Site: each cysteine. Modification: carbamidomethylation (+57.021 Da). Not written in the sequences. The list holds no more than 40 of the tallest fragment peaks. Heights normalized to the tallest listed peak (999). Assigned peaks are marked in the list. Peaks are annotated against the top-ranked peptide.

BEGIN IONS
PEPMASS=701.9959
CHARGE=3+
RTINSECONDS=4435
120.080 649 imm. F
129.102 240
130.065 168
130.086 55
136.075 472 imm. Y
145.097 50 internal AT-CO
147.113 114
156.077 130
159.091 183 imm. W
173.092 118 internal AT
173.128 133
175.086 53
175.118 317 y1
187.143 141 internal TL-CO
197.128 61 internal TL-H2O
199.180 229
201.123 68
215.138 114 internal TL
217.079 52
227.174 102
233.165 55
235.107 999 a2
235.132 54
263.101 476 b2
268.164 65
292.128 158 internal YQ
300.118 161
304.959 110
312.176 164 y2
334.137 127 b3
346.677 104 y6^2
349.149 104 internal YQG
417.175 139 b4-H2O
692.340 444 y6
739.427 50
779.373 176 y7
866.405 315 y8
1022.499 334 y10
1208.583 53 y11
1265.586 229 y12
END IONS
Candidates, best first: {"DFATLYQGWGVSSPGPEHR": "99%"}
Modifications: none
Monoisotopic mass: 2102.9810 Da
Explained intensity: 76%
Precursor neutral mass: 2102.966 Da

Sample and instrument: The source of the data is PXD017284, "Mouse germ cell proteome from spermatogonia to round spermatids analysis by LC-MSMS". The specimen is from Mus musculus. Conditions of this sample: material: male germ cells; fraction: fraction 3. Digested with trypsin. Instrument = Q Exactive HF; fragmentation = HCD.